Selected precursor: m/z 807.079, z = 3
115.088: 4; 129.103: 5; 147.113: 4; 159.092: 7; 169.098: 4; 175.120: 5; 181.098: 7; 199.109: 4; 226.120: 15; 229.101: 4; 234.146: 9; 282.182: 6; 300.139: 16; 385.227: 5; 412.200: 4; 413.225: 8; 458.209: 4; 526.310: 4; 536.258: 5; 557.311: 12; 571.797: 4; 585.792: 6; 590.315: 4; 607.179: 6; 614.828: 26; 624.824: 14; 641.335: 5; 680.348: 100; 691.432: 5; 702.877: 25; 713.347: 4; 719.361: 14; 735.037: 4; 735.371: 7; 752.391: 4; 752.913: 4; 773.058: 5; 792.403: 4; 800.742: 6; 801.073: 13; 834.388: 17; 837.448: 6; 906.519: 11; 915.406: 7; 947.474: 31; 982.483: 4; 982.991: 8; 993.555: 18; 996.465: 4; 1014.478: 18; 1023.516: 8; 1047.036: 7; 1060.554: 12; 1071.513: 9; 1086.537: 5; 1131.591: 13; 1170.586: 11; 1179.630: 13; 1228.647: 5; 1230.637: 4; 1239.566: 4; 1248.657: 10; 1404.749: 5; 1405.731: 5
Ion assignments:
147.11 → y1 +K
234.15 → y2 +S
719.36 → y7
834.39 → y8 +D
947.47 → y9 +L
1060.55 → y10 +I
1131.59 → y11 +A
1228.65 → y12 +P
614.83 → y12^2
680.35 → b12^2
129.10 → y1-H2O
169.10 → b2-NH3
282.18 → b3-NH3
Best hit: KGLSDIHHRM[Oxidation]PAILDGEEAVSK [fairly confident, 90%]
Molecular formula: C103H171N31O34S; Theoretical neutral mass: 2418.2325 Da; Explained intensity: 39%; Protein: Abasic site processing protein HMCES (HMCES, Q96FZ2); Species: Homo sapiens; Precursor neutral mass: 2418.215 Da

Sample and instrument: The sample was sourced from Homo sapiens. The fragmentation method was HCD.